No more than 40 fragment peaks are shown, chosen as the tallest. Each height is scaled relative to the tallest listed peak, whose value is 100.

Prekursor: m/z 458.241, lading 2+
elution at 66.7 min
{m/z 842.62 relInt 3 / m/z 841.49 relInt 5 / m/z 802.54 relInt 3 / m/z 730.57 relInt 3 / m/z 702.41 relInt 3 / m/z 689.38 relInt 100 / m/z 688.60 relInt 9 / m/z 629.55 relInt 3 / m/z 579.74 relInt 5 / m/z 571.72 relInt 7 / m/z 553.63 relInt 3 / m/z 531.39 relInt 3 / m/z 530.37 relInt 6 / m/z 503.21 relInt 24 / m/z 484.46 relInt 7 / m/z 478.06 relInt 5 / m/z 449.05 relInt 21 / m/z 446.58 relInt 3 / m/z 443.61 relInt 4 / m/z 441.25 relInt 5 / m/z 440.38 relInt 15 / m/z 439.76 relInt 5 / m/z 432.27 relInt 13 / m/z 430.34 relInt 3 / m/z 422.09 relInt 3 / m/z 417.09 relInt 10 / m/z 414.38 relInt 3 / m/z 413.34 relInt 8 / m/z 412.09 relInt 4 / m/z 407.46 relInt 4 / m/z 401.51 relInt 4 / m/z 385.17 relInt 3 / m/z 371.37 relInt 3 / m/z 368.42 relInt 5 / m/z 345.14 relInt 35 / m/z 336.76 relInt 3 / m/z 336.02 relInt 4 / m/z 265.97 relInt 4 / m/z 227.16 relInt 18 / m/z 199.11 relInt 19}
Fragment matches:
345.14,y2 +C[Carbamidomethyl]R[Label:13C(6)15N(4)]
432.27,y3 +S
503.21,y4 +A
689.38,y5 +W
802.54,y6 +L
227.16,b2 +LL
413.34,b3 +W
484.46,b4 +A
199.11,a2
449.05,prec-H2O(2+)
Match: LLWASC[Carbamidomethyl]R[Label:13C(6)15N(4)] [0.99]
Modified residues: carbamidomethylation on C6 and a heavy SILAC label on R7
Theoretical neutral mass: 914.4672 Da
Cleavages seen: 5 of 6
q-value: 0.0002
Protein match: Transaldolase (NWMN_1672, A0A0H3K955)
Residues: 174-180
Residues the ladder does not order: C6-R7

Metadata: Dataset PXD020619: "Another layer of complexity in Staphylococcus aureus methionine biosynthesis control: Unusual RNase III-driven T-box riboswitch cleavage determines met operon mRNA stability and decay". The sample originates from Staphylococcus aureus subsp. aureus str. Newman. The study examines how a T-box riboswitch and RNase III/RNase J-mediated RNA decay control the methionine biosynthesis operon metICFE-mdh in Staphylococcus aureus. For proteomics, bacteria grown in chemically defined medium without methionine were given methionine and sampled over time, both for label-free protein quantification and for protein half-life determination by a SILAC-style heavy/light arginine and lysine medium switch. Protease for the digest: trypsin. Fragmentation was done with CID. Low-resolution MS/MS; allow 0.5 m/z on fragment masses.